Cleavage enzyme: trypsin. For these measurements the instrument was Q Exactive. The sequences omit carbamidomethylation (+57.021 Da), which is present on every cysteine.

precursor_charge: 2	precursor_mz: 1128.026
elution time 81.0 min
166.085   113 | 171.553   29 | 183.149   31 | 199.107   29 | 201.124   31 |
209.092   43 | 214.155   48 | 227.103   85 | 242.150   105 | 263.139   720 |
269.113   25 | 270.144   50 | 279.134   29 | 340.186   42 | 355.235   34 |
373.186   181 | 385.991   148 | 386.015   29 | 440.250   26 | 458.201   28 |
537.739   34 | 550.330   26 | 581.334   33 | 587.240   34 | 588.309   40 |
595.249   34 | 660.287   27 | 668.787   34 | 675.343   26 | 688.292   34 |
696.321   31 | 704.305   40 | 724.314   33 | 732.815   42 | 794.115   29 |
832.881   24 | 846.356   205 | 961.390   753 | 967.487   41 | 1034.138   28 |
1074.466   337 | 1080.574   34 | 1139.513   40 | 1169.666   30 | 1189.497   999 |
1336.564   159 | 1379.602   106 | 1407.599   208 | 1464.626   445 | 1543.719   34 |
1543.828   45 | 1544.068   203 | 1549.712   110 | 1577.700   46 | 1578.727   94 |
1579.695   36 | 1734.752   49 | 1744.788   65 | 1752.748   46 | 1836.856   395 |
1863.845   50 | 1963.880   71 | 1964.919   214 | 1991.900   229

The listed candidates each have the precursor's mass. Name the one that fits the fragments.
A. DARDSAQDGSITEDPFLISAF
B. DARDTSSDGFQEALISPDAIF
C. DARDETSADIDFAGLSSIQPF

It is C, DARDETSADIDFAGLSSIQPF. The b and y ion matches total 3 for A, 2 for B and 19 for C.

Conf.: 0.99
Annotated peaks: 166.085: y1 | 201.124: int LS | 214.155: int IQ-CO | 242.150: int IQ | 263.139: y2 | 373.186: y3-H2O | 458.201: b4 | 537.739: b10^2+ | 587.240: b5 | 595.249: b11^2+ | 668.787: b12^2+ | 688.292: b6 | 704.305: b13^2+ | 724.314: b14-NH3^2+ | 732.815: b14^2+ | 832.881: b16^2+ | 846.356: b8 | 961.390: b9 | 1074.466: b10 | 1189.497: b11 | 1336.564: b12 | 1379.602: a13 | 1407.599: b13 | 1464.626: b14 | 1549.712: a15 | 1577.700: b15 | 1734.752: b17-NH3